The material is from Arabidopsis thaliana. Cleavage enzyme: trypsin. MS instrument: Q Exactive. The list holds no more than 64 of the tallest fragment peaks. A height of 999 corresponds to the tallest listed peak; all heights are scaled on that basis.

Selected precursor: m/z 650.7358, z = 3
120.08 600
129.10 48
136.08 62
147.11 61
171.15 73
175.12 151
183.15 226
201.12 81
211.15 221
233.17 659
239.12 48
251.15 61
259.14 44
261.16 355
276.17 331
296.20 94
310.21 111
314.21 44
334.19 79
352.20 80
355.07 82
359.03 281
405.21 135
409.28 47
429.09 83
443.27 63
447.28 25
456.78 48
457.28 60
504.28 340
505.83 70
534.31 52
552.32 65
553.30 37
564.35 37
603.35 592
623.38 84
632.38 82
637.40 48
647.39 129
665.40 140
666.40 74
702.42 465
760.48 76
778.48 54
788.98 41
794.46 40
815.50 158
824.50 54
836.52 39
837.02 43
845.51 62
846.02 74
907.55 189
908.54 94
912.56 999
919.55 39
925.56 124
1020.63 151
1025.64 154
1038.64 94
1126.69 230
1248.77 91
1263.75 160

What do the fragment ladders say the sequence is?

The 3+ precursor at m/z 650.7358 corresponds to a neutral mass of 1949.186 Da.

y ladder from the C-terminus, baseline water + proton = 19.018:
y1 175.12: +156.10 = R
y2 276.17: +101.05 = T
y3 405.21: +129.04 = E
y4 504.28: +99.07 = V
y5 603.35: +99.07 = V
y6 702.42: +99.07 = V
y7 815.50: +113.08 = L/I
y8 912.56: +97.06 = P
y9 1025.64: +113.08 = L/I
y10 1126.69: +101.05 = T
y11 1263.75: +137.06 = H
MH+ minus the last y ion: 686.44 = a gap of unknown composition

The b-ion series, read from the N-terminus, with a start of 1.007 (one proton):
b2 261.16: +260.15 = possibly F + L/I
b 824.50: +563.34 = a gap of unknown composition
b 925.56: +101.06 = T
b 1038.64: +113.08 = L/I
b 1248.77: +210.13 = possibly L/I + P

Across the two ladders, b 261.16 to the complement of y 1263.75: 426.29 = a gap of unknown composition

Combined: [gap 260.15][gap 426.29]HTLPLVVVETR. These steps give only the mass of each gap. Read L as L or I.

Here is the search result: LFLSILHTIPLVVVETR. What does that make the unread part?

260.15 = LF (calculated 260.152)
426.29 = LSIL (calculated 426.284)
Total: 1949.171 Da calculated, 1949.186 Da from the precursor.

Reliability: secure, 99%
Peak identities: {"175.12": "y1", "276.17": "y2", "405.21": "y3", "504.28": "y4", "603.35": "y5", "702.42": "y6", "815.50": "y7", "912.56": "y8", "456.78": "y8(2+)", "1025.64": "y9", "1126.69": "y10", "1263.75": "y11", "632.38": "y11(2+)", "788.98": "y14(2+)", "261.16": "b2", "824.50": "b7", "925.56": "b8", "1038.64": "b9", "1248.77": "b11", "259.14": "y2-17", "623.38": "y11-18(2+)", "836.52": "y15-18(2+)", "443.27": "b4-18", "907.55": "b8-18", "1020.63": "b9-18", "233.17": "a2", "183.15": "IP-28 internal", "201.12": "LS internal", "211.15": "IP internal", "239.12": "HT internal", "251.15": "LH internal", "296.20": "LSI-18 internal", "310.21": "PLV internal", "314.21": "LSI internal", "334.19": "LHT-18 internal", "352.20": "LHT internal", "409.28": "PLVV internal", "120.08": "imm(F)", "837.02": "y15-18(2+) 13C"}